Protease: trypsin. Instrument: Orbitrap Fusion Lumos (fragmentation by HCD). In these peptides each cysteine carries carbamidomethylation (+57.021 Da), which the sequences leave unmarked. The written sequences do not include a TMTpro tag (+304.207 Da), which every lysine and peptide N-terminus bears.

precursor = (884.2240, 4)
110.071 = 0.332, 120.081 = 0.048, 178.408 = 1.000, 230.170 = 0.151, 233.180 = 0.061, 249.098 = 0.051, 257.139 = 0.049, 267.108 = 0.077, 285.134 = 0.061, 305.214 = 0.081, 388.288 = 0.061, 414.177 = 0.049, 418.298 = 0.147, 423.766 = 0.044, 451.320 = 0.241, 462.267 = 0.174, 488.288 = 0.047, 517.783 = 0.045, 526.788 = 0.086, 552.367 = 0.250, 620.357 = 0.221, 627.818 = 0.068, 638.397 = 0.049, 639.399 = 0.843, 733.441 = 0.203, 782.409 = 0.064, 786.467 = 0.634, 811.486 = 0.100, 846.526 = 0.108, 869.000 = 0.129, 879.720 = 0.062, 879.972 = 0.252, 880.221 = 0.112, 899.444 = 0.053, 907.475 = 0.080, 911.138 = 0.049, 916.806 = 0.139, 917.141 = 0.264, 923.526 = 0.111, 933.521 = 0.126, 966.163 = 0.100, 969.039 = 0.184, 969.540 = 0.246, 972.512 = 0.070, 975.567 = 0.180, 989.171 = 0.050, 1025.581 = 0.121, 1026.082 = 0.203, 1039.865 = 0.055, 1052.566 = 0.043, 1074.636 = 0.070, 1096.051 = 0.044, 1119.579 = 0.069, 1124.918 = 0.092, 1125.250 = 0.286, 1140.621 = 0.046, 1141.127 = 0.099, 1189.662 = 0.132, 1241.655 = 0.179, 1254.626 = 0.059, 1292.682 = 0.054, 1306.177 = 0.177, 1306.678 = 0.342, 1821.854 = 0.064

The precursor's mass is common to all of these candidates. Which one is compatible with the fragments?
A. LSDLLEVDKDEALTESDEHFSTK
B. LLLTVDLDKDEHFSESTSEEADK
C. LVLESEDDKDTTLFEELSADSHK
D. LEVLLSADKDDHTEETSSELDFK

It is A, LSDLLEVDKDEALTESDEHFSTK. Ion types: b and y; matched: 28 for A, 2 for B, 4 for C and 2 for D.

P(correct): 0.99
Assignments: imm(H) (110.07), imm(F) (120.08), internal EH-H2O (249.10), internal HF-CO (257.14), internal EH (267.11), internal HF (285.13), cleaved tag (305.21), internal EHF (414.18), b1 (418.30), y1 (451.32), y5(2+) (462.27), y6-H2O(2+) (517.78), y6(2+) (526.79), y2 (552.37), b3 (620.36), y8(2+) (627.82), y3 (639.40), b4 (733.44), y15(3+) (782.41), y4 (786.47), b9(2+) (811.49), b5 (846.53), b10(2+) (869.00), prec-H2O(4+) (879.72), prec-NH3(4+) (879.97), prec-NH3(4+) isotope (880.22), y13(2+) (899.44), b19(3+) (916.81), b19(3+) isotope (917.14), y5 (923.53), b11(2+) (933.52), b12(2+) (969.04), b12(2+) isotope (969.54), b6 (975.57), b13(2+) (1025.58), b13(2+) isotope (1026.08), y6 (1052.57), b7 (1074.64), b15(2+) (1140.62), b15(2+) isotope (1141.13), b8 (1189.66), b17(2+) (1241.66), y8 (1254.63), b18(2+) (1306.18), b18(2+) isotope (1306.68)